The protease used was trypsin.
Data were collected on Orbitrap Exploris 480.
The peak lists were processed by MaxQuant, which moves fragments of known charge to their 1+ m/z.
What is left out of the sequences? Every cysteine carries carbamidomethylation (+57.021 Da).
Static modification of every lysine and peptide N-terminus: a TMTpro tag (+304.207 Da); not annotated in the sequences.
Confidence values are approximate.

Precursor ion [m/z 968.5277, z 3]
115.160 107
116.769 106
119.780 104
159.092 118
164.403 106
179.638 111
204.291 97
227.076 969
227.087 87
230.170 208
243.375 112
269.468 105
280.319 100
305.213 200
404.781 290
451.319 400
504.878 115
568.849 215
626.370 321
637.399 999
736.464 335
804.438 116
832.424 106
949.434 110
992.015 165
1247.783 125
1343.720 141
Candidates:
* KAVNDNWGNGTSEWVWK (high)
Modifications: only the fixed ones; Monoisotopic mass: 2902.5548 Da; Observed mass: 2902.561 Da; Order not shown by the fragments: K1-A2, V3-D5, N6-N9, G10-W14
Peak assignments: y2 (637.40) | y1 (451.32) | y3 (736.46) | b2++ (404.78) | b5++ (568.85) | intact tag (305.21) | imm W (159.09) | b9++ (804.44)